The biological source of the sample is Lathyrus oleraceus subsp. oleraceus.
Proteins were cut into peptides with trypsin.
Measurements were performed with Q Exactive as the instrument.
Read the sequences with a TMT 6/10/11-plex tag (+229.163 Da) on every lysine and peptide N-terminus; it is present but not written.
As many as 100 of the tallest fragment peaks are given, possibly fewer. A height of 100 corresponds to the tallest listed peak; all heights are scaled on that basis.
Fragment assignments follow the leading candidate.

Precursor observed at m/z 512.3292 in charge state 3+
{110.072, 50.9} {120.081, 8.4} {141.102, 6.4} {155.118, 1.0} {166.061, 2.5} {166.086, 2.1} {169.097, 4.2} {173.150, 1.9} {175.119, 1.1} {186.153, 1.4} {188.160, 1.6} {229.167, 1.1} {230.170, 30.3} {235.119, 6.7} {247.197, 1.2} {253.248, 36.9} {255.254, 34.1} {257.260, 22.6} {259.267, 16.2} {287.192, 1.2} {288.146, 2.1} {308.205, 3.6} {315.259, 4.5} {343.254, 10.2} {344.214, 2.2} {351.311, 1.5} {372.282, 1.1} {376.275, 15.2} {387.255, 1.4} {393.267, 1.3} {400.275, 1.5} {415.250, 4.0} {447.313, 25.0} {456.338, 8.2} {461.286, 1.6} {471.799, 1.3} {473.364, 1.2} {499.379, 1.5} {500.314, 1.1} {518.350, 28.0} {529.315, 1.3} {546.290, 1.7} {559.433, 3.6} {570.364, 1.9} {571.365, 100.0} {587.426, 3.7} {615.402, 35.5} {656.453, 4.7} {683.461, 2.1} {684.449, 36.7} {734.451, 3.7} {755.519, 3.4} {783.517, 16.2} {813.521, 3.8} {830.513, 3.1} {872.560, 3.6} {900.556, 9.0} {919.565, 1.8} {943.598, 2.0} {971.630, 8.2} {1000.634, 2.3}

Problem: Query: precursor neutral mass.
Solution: Evaluating 3 × (m/z − 1.00728) gives 1533.966 Da.

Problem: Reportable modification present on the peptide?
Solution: Nope.

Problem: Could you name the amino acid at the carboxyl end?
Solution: It is lysine (K).

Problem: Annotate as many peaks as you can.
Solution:
- imm(H), 110.072
- int(PA-CO), 141.102
- int(PA), 169.097
- cleaved tag, 230.170
- int(HP), 235.119
- y4++, 308.205
- a1, 315.259
- b1, 343.254
- y1, 376.275
- y2, 447.313
- b2, 456.338
- b7-H2O++, 500.314
- y3, 518.350
- b3, 571.365
- y4, 615.402
- a4, 656.453
- b4, 684.449
- a5, 755.519
- b5, 783.517

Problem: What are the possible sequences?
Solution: LLDIVHPAAK - firm

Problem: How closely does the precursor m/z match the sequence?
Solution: The calculated value is m/z 512.3289, and the resulting error is +0.6 ppm.

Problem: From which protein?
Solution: T-complex protein 1 subunit eta (KIW84_020727, A0A9D4YAC2, Pisum sativum), residues 71 to 80.

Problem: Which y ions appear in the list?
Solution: y1, y2, y3 and y4.

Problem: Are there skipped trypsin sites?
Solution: Count: 0.